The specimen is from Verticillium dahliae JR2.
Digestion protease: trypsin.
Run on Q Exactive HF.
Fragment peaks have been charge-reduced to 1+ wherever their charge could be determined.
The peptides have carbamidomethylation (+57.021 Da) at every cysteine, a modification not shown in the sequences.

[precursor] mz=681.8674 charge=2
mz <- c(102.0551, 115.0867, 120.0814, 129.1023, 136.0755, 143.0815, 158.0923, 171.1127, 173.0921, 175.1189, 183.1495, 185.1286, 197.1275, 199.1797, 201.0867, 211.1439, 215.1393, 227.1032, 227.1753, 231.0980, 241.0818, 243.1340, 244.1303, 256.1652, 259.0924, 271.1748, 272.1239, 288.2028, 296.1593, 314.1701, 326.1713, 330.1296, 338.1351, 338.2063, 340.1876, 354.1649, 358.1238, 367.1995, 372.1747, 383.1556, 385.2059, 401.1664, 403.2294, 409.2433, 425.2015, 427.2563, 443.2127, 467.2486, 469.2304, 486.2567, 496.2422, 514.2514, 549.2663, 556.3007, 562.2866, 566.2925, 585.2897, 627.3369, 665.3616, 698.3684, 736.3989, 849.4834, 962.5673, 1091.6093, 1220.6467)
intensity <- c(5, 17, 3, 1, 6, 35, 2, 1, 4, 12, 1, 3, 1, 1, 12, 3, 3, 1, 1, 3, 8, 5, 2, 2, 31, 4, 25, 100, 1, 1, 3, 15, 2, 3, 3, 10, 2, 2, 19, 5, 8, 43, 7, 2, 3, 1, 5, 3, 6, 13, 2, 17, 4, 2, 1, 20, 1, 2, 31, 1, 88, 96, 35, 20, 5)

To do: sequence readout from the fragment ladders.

The precursor sits at m/z 681.8674 with charge 2+, so the neutral mass is 1361.720 Da.

y ions read from the C-terminal end; the starting point is water plus a proton (19.018):
y1 175.1189: +156.1011 = R
y2 288.2028: +113.0839 = L/I
y3 403.2294: +115.0266 = D
y4 566.2925: +163.0631 = Y
y5 665.3616: +99.0691 = V
y6 736.3989: +71.0373 = A
y7 849.4834: +113.0845 = L/I
y8 962.5673: +113.0839 = L/I
y9 1091.6093: +129.0420 = E
y10 1220.6467: +129.0374 = E
The gap from the last y ion to the whole peptide (MH+) is 142.08, which corresponds to possibly A + A

For the b series, read from the N-terminus and start from a proton (1.007):
b2 143.0815: +142.0742 = possibly A + A
b3 272.1239: +129.0424 = E
b4 401.1664: +129.0425 = E
b5 514.2514: +113.0850 = L/I
b6 627.3369: +113.0855 = L/I
b7 698.3684: +71.0315 = A

Together the steps give {142.0742}EELLAVYDLR, with each open stretch written as its mass. L is written for L/I.

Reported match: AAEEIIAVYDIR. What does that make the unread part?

AA accounts for the 142.0742 gap (calc. 142.074).
The peptide's calculated mass is 1361.719 Da.

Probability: 99%
Annotation:
imm. E 102.0551
a2 115.0867
imm. Y 136.0755
b2 143.0815
y1-NH3 158.0923
internal AV 171.1127
internal AE-CO 173.0921
y1 175.1189
internal IA 185.1286
internal II-CO 199.1797
internal AE 201.0867
internal EI-CO 215.1393
internal II 227.1753
internal EE-CO 231.0980
internal EE-H2O 241.0818
internal EI 243.1340
a3 244.1303
internal EE 259.0924
y2-NH3 271.1748
b3 272.1239
y2 288.2028
internal AEE 330.1296
internal EEI-H2O 354.1649
internal EEI 372.1747
b4-H2O 383.1556
b4 401.1664
y3 403.2294
internal EIIA 427.2563
internal AEEI 443.2127
a5 486.2567
b5-H2O 496.2422
b5 514.2514
y4-NH3 549.2663
y4 566.2925
b6 627.3369
y5 665.3616
b7 698.3684
y6 736.3989
y7 849.4834
y8 962.5673
y9 1091.6093
y10 1220.6467